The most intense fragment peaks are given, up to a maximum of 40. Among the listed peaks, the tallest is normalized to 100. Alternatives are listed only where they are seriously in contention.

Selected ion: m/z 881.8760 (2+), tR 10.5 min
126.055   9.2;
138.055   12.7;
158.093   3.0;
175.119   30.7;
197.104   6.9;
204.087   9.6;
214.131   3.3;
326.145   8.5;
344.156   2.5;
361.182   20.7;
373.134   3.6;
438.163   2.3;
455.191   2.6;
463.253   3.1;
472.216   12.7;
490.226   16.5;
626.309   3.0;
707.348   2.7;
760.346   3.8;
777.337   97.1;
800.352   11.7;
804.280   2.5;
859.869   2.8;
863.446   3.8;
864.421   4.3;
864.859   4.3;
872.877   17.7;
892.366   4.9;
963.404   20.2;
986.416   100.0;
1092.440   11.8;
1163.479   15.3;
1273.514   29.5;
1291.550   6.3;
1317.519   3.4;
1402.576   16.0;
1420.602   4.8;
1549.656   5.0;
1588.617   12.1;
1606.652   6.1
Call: GREEQAEADGTEEGER, 99%
Theoretical neutral mass: 1761.7402 Da; Backbone bonds with an ion: 11 of 15; Source protein: Myosin heavy chain, muscle isoform X13 (LOC409843, A0A7M7IMM0); Position in protein: 369-384; Species: Apis mellifera; Residues whose order the peaks leave open: G1-R2, G10-E12, G14-E15
Fragment annotation:
| m/z | ion |
|---|---|
| 158.093 | y1-NH3 |
| 175.119 | y1 |
| 197.104 | b2-NH3 |
| 214.131 | b2 |
| 326.145 | b3-NH3 |
| 344.156 | y3-NH3 |
| 361.182 | y3 |
| 373.134 | internal EADG |
| 455.191 | b4-NH3 |
| 472.216 | b4 |
| 490.226 | y4 |
| 777.337 | y7 |
| 800.352 | b7 |
| 872.877 | prec-H2O++ |
| 892.366 | y8 |
| 963.404 | y9 |
| 986.416 | b9 |
| 1092.440 | y10 |
| 1163.479 | y11 |
| 1273.514 | b12 |
| 1291.550 | y12 |
| 1402.576 | b13 |
| 1420.602 | y13 |
| 1588.617 | b15 |

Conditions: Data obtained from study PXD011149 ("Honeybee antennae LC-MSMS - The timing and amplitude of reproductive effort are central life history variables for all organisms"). Derived from Apis mellifera. Nurse bee antennae homogenized in liquid nitrogen, urea/thiourea/CHAPS lysis, trypsin digestion, high pH reversed-phase fractionation into 7 fractions; nano-LC-MS/MS on Q Exactive HF with EASY-nLC 1200; label-free quantification in PEAKS. The proteins underwent trypsin digestion.